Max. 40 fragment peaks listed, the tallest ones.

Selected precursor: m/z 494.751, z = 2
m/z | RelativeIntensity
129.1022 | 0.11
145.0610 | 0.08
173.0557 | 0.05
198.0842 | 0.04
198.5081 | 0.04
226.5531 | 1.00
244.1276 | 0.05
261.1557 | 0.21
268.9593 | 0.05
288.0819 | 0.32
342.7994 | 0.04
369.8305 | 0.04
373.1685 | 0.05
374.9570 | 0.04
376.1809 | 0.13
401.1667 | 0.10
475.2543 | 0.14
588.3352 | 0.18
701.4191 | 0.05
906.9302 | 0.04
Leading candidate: N(+0.98)GDILVDNK (0.98)
Mods: deamidation on N1
Chemical formula: C41H69N11O17
Theoretical neutral mass: 987.4873 Da
Explained intensity: 51%
Bonds covered: 6 of 8
Protein: EF-hand domain-containing protein (ENT78_06540, A0A7V4NFN0)
Measured neutral mass: 987.487 Da
Stretches of unproven order: N1-G2, N8-K9
Peak identities: 129.1022 y1-H2O, 145.0610 a2, 173.0557 b2, 244.1276 y2-NH3, 261.1557 y2, 288.0819 b3, 376.1809 y3, 401.1667 b4, 475.2543 y4, 588.3352 y5, 701.4191 y6

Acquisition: Recorded for this sample: organism: Fervidobacterium sp; strain: DSM 21710; genome: CP126500. The protease here was trypsin. The peptides were measured on Orbitrap Exploris 480.